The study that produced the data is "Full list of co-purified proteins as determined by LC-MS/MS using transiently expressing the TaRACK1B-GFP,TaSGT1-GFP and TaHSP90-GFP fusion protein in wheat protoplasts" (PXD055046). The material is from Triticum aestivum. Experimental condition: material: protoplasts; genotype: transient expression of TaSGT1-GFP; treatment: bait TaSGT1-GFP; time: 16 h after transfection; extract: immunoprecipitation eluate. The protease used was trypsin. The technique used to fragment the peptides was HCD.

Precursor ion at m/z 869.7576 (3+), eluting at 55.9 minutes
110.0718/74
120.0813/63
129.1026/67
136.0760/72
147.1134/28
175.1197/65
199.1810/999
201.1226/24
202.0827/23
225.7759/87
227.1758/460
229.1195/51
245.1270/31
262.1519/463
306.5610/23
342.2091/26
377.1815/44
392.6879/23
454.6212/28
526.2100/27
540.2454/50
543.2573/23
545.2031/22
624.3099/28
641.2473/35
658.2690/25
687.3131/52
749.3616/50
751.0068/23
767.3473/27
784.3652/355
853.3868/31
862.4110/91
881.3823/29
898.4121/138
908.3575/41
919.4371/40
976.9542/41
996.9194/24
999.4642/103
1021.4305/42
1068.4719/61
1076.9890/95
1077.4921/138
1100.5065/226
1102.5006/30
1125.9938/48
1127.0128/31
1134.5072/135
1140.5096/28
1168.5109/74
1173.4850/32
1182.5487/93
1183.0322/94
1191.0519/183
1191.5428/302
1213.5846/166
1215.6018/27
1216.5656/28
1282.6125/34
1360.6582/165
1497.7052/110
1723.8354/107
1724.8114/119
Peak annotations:
y1 175.1197
y2 262.1519
y3 377.1815
y4 540.2454
y5 687.3131
y6 784.3652
y6(2+) 392.6879
y7 898.4121
y8 999.4642
y9 1100.5065
y10 1213.5846
y11 1360.6582
y12 1497.7052
y12(2+) 749.3616
y14 1723.8354
y14(2+) 862.4110
y15(2+) 919.4371
y18(2+) 1076.9890
y19(2+) 1134.5072
y20(2+) 1191.0519
b2 227.1758
b11(2+) 624.3099
y2-NH3 245.1270
y6-NH3 767.3473
y7-NH3 881.3823
y18-NH3(2+) 1068.4719
y19-NH3(2+) 1125.9938
y20-NH3(2+) 1182.5487
a2 199.1810
internal ID-CO 201.1226
internal SN 202.0827
internal ID 229.1195
imm. H 110.0718
imm. F 120.0813
imm. Y 136.0760
y18(2+) 13C 1077.4921
Candidate: IIIDSNNNPEHFLTTNPFYDSR
How sure: 99%
Molecular formula: C116H171N31O38 | Matched intensity: 78% | Backbone bonds with an ion: 17 of 21 | Residues whose order the peaks leave open: S5-N7, P9-E10